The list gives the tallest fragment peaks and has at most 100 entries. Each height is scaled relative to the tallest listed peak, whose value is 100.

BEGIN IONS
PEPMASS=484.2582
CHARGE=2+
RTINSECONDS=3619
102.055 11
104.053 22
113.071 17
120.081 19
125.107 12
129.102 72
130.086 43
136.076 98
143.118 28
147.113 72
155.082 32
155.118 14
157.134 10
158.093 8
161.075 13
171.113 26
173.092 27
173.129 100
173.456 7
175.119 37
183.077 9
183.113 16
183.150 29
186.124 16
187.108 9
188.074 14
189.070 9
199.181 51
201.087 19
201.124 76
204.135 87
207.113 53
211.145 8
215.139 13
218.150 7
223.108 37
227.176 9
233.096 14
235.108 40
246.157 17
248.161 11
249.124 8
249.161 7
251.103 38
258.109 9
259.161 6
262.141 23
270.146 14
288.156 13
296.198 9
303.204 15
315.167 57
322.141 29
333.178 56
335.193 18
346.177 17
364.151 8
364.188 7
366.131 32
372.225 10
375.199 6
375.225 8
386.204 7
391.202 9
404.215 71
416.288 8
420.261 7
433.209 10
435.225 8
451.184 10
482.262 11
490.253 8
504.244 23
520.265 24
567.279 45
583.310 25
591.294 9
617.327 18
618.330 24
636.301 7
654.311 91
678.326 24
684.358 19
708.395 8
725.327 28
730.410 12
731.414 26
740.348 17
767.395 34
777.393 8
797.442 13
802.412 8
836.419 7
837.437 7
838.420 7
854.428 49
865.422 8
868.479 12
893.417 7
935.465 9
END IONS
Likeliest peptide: LSLSYAEGK (confidence 50%); else ISLSYAEGK (confidence 50%)
The I/L forms fit the peaks equally well.
Ions assigned, assuming the first:
a2	173.129
immonium Y	136.076
y6	654.311
y2	204.135
b2	201.124
y1-18	129.102
y1	147.113
y4	404.215
y3-18	315.167
y3	333.178
YA-28 internal	207.113
y8	854.428
y5	567.279
y1-17	130.086
YA internal	235.108
SY internal	251.103
SY-28 internal	223.108
y7	767.395
SYA internal	322.141
AE-28 internal	173.092
AE internal	201.087
b6-18	617.327
LSY-18 internal	346.177
y2-18	186.124
b2-18	183.113
SLS-18 internal	270.146
SLS internal	288.156
immonium E	102.055
SYAE internal	451.184
y2-17	187.108
b3-18	296.198
AE-18 internal	183.077
AEG internal	258.109
YAE internal	364.151
LSYA internal	435.225
y6-18	636.301
LSY internal	364.188
y4-18	386.204
y8-18	836.419
y7-18^2	375.199

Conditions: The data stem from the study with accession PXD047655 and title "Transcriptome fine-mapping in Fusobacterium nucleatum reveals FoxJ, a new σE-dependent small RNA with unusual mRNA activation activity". The biological source of the sample is Fusobacterium nucleatum subsp. nucleatum ATCC 23726. Experimental condition: strain: ATCC 23726; material: cells; genome: NZ_CP028109.1. Protein cleavage by trypsin. Instrument: Orbitrap Fusion (fragmentation by HCD).